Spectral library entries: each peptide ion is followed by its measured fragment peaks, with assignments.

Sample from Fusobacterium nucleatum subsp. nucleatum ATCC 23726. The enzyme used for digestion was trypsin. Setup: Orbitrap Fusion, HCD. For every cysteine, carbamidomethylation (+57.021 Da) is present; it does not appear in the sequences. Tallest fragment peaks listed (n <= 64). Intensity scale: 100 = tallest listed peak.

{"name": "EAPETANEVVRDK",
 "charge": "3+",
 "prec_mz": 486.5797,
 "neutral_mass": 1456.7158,
 "mz": [129.102, 130.086, 136.076, 145.097, 147.113, 155.082, 171.149, 173.092, 173.455, 175.119, 181.097, 183.077, 199.108, 199.144, 199.181, 201.087, 213.087, 218.150, 227.103, 231.098, 244.093, 244.166, 262.140, 270.182, 284.125, 289.188, 290.147, 308.693, 310.141, 328.151, 364.209, 381.178, 389.215, 399.189, 416.179, 418.242, 419.887, 430.235, 465.755, 469.242, 470.235, 488.284, 496.205, 499.301, 500.285, 513.231, 516.279, 517.310, 571.795, 580.801, 616.379, 629.327, 642.275, 727.411, 731.371, 745.422, 842.439, 859.465, 885.444, 903.453, 930.502, 1014.505, 1031.549, 1160.591],
 "intensity": [36, 15, 9, 16, 26, 58, 10, 68, 13, 13, 8, 19, 62, 14, 7, 8, 11, 17, 55, 6, 12, 18, 8, 24, 10, 33, 11, 8, 14, 27, 7, 9, 25, 12, 7, 27, 14, 11, 12, 7, 10, 13, 9, 9, 11, 14, 19, 100, 14, 10, 61, 9, 19, 11, 7, 36, 12, 41, 7, 12, 28, 7, 39, 18],
 "assignment": ["y1-18", "y1-17", "", "", "y1", "", "internal VV-28", "a2", "", "", "", "b2-18", "internal PE-28", "internal VV", "", "b2", "internal ET-18", "", "internal PE", "internal ET", "internal NE", "", "y2", "", "", "", "", "y5(2+)", "internal PET-18", "internal PET", "y6-18(2+)", "", "", "internal APET", "internal ETAN", "y3", "y11(3+)", "y7(2+)", "y8(2+)", "", "", "", "", "y4-18", "y4-17", "internal PETAN", "y9(2+)", "y4", "y10-18(2+)", "y10(2+)", "y5", "y11(2+)", "internal PETANE", "y6-18", "", "y6", "y7-17", "y7", "", "", "y8", "", "y9", "y10"]}
P(correct): 99%

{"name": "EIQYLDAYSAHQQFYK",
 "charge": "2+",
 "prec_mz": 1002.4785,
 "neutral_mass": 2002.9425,
 "mz": [197.129, 200.140, 215.139, 225.124, 242.150, 243.134, 247.108, 249.160, 260.197, 264.135, 266.125, 272.161, 292.130, 310.177, 353.183, 357.178, 371.193, 373.191, 385.246, 388.188, 392.183, 405.214, 457.246, 470.262, 487.325, 488.328, 502.234, 503.215, 514.289, 516.247, 534.257, 552.253, 568.279, 585.305, 611.316, 612.307, 616.369, 617.371, 628.332, 629.334, 645.265, 658.297, 695.353, 696.338, 699.322, 713.363, 725.393, 741.416, 742.420, 773.324, 850.423, 862.386, 886.408, 901.382, 921.458, 1008.492, 1048.452, 1161.530, 1171.555, 1211.513, 1242.592, 1357.620, 1470.703, 1633.765],
 "intensity": [37, 9, 64, 39, 22, 26, 18, 11, 10, 26, 15, 47, 20, 20, 100, 27, 70, 8, 18, 10, 11, 12, 14, 13, 14, 16, 12, 12, 15, 26, 19, 12, 10, 16, 14, 20, 8, 13, 19, 31, 12, 11, 12, 19, 10, 28, 13, 11, 32, 17, 40, 9, 9, 17, 17, 42, 13, 8, 29, 8, 29, 41, 25, 16],
 "assignment": ["", "", "a2", "b2-18", "internal IQ", "b2", "", "", "", "internal QY-28", "internal HQ", "", "internal QY", "y2", "b3-18", "", "b3", "", "", "", "internal YLD", "internal IQY", "y3", "", "", "", "", "", "", "b4-18", "b4", "", "y4-17", "y4", "", "", "", "", "", "b5-18", "", "", "", "y5-17", "", "y5", "", "", "", "", "y6", "", "", "", "y7", "y8", "", "", "y9", "", "y10", "y11", "y12", "y13"]}
P(correct): 99%

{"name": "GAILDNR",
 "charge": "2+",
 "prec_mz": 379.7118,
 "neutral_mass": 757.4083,
 "mz": [84.081, 86.097, 87.055, 101.071, 104.053, 110.071, 112.087, 115.087, 116.071, 124.112, 129.066, 129.102, 130.087, 136.076, 147.113, 157.134, 158.093, 162.582, 169.134, 173.450, 175.119, 195.077, 197.129, 199.181, 204.135, 212.103, 213.087, 214.130, 216.135, 217.137, 229.119, 234.145, 242.150, 244.166, 247.075, 251.103, 255.109, 257.173, 259.141, 272.136, 273.120, 289.162, 290.146, 302.099, 307.093, 317.176, 319.162, 345.171, 370.136, 387.163, 397.208, 403.230, 404.189, 416.214, 416.245, 472.288, 500.246, 513.265, 517.273, 543.288, 560.298, 588.292, 609.346, 630.357],
 "intensity": [8, 100, 4, 13, 4, 15, 5, 3, 4, 5, 6, 13, 7, 9, 12, 15, 9, 4, 30, 3, 32, 5, 5, 6, 4, 3, 3, 3, 3, 7, 3, 11, 3, 5, 6, 6, 8, 9, 3, 23, 3, 78, 4, 4, 3, 11, 4, 10, 4, 4, 4, 5, 15, 5, 8, 14, 4, 4, 29, 4, 4, 3, 3, 5],
 "assignment": ["", "imm L/I", "imm N", "a2", "", "", "imm R-17", "", "", "", "b2", "", "", "", "", "", "y1-17", "", "", "", "y1", "", "", "", "", "", "", "", "", "", "internal LD", "", "b3", "", "", "", "", "", "y4(2+)", "y2-17", "", "y2", "", "", "", "", "", "", "", "y3-17", "", "", "y3", "", "", "", "y4-17", "", "y4", "", "", "", "", "y5"]}
P(correct): 98%